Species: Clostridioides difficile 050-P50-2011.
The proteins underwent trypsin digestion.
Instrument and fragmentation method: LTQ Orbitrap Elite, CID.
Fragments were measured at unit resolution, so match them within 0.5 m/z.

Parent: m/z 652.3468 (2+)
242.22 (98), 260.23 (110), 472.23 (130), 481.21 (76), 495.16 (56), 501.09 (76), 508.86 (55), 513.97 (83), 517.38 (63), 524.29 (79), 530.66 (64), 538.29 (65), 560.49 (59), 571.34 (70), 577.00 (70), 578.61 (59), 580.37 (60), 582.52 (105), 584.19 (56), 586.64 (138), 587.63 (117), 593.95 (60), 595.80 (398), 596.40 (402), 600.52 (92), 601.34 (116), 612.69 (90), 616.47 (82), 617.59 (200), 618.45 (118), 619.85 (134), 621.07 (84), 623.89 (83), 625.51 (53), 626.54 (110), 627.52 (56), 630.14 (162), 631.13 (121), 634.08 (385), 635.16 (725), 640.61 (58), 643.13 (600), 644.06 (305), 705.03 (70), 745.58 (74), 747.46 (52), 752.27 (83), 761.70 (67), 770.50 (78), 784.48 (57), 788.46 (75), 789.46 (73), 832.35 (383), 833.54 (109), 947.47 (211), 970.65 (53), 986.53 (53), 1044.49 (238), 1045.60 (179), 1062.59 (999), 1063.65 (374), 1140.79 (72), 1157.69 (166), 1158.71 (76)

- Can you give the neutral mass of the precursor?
  From (m/z − 1.00728) × 2 we get 1302.679 Da.

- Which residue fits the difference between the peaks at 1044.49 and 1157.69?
  With a residue mass of 113.08, leucine or isoleucine (L/I) matches the gap of 113.20.

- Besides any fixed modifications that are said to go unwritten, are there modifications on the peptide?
  None to report.

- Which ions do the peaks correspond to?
  260.23	y2+
517.38	y5+
745.58	y7+
832.35	y8+
947.47	y9+
1062.59	y10+
595.80	y11++
242.22	b2+
472.23	b4+
1044.49	b10+
1157.69	b11+
643.13	p-H2O++
833.54	y8+ isotope
1045.60	b10+ isotope
1063.65	y10+ isotope
1158.71	b11+ isotope

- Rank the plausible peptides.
  LKDDSNNSGIIK (prob. 0.99)

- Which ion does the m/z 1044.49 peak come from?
  The peak at m/z 1044.49 is the ion b10+, which here means the first 10 residues (LKDDSNNSGI), charge 1+.